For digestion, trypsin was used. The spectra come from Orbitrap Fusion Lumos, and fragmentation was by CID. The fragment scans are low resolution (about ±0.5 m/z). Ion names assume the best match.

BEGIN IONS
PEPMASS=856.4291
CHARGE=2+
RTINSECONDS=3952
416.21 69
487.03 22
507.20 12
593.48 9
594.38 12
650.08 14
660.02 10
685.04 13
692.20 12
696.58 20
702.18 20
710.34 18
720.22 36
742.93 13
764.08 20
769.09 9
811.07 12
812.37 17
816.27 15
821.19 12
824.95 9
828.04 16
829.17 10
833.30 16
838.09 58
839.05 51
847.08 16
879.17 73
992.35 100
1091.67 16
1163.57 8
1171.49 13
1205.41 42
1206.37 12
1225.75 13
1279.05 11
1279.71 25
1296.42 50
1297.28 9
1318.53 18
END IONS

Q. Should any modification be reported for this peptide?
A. Negative.

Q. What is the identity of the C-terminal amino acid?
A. Lysine, symbol K.

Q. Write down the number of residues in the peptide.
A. 15 residues.

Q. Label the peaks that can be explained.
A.
y4	416.21
y5 +A	487.03
y6 +Y	650.08
y7 +N	764.08
y8 +D	879.17
y9 +I	992.35
y11 +NV	1205.41
y12 +I	1318.53
y12^2+	660.02
b4	507.20
b6 +NV	720.22
b7 +I	833.30
b11	1296.42
b6-H2O	702.18
b7-NH3	816.27
a6	692.20
p-H2O^2+	847.08
y11 isotope	1206.37
b11 isotope	1297.28

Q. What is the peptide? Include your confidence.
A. YTEINVIDNYAPTAK
Confidence in the match: high, 99%
Other possibilities: n/a

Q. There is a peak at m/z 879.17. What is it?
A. That peak, m/z 879.17, is y8: the last 8 residues (DNYAPTAK), charge 1+.

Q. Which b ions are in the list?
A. b4, b6, b7 and b11.

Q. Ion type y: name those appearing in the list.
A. y4, y5, y6, y7, y8, y9, y11 and y12.